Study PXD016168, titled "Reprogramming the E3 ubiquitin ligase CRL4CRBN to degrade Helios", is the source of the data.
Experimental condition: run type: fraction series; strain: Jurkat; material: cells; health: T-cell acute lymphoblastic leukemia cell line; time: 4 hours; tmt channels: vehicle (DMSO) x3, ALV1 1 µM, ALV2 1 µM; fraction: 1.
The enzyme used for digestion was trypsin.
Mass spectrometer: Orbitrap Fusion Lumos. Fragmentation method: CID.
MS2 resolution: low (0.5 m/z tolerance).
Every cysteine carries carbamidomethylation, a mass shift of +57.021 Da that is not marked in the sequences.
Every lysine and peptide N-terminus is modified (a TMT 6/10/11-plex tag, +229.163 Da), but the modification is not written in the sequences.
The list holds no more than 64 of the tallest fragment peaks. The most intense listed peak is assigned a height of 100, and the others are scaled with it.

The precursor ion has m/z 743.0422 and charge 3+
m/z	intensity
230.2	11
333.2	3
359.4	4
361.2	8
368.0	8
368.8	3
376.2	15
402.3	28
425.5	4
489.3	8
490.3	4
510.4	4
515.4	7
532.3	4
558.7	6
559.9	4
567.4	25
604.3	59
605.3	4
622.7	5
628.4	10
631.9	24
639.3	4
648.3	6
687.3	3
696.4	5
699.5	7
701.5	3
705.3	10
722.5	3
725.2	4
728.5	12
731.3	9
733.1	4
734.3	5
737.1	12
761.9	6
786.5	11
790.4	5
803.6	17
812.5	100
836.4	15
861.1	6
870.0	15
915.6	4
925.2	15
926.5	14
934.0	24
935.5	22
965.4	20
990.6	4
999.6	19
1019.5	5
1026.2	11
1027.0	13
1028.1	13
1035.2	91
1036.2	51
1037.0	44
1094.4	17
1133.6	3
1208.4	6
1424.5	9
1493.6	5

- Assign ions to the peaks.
  333.2 a1 | 361.2 b1 | 376.2 y1 | 402.3 y5++ | 489.3 b2 | 510.4 y7++ | 515.4 y2-NH3 | 532.3 y2 | 567.4 y8++ | 604.3 b3 | 605.3 b3 M+1 | 628.4 y3-NH3 | 631.9 y9++ | 639.3 b9-H2O++ | 648.3 b9++ | 696.4 y10++ | 699.5 y4-NH3 | 705.3 b4 | 737.1 precursor-H2O+++ | 761.9 y11++ | 786.5 y5-NH3 | 803.6 y5 | 812.5 y12++ | 836.4 b5 | 861.1 y13-H2O++ | 870.0 y13++ | 915.6 y6-NH3 | 926.5 b14++ | 934.0 y14++ | 965.4 b6 | 1094.4 b7 | 1133.6 y8 | 1208.4 b8 | 1424.5 b10 | 1493.6 b11-H2O

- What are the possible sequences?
  MQDTMEENSESALRK
Conf.: 99%
Competing matches: -

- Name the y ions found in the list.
  y1, y2, y5, y7, y8, y9, y10, y11, y12, y13 and y14.